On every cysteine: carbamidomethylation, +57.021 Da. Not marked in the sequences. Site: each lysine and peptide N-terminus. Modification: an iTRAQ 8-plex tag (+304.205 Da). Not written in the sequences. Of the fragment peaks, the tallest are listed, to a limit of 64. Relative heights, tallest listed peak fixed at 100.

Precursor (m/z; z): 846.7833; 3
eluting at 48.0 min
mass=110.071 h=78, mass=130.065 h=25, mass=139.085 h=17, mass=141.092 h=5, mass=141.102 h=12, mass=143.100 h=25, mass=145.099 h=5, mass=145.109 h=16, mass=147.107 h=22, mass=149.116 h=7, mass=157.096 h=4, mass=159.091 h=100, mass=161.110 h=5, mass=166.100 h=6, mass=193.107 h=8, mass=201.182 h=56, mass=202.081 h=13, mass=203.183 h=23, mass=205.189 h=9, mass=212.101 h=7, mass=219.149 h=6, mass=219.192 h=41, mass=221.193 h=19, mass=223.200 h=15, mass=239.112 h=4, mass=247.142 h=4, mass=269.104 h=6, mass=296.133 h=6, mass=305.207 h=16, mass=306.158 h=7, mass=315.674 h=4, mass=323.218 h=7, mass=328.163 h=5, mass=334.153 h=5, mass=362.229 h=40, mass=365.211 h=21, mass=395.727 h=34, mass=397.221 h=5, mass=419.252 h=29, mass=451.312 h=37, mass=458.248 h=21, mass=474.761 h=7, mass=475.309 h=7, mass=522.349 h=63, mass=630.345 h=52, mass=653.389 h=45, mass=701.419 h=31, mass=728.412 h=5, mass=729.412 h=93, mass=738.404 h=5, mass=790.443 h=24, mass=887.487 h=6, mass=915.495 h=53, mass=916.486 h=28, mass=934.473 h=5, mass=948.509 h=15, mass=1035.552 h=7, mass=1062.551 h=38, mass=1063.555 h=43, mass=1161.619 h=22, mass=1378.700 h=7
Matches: {"GGPNVWFVSNIDGTHMAK": "secure, 99%"}
Formula: C100[13C]14H176N30[15N]2O31S | Monoisotopic mass: 2537.3310 Da | Precursor error: -1.2 ppm | Protein's organism: Ctenopharyngodon idella | Precursor neutral mass: 2537.328 Da | Order taken from the database: P3-N4, S9-I11, G13-T14
Assigned peaks:
451.312,y1
522.349,y2
653.389,y3
790.443,y4
395.727,y4 2+
948.509,y6
474.761,y6 2+
1063.555,y7
362.229,b1
419.252,b2
630.345,b4
729.412,b5
915.495,b6
1062.551,b7
1161.619,b8
934.473,b15-H2O 2+
701.419,a5
202.081,int SN
212.101,int PN
219.149,int FV-CO
239.112,int TH
247.142,int FV
269.104,int HM
296.133,int GTH
306.158,int WF-CO
334.153,int WF
110.071,imm. H
159.091,imm. W
305.207,cleaved tag

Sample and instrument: Enzyme used for proteolysis: trypsin. Acquired on Q Exactive.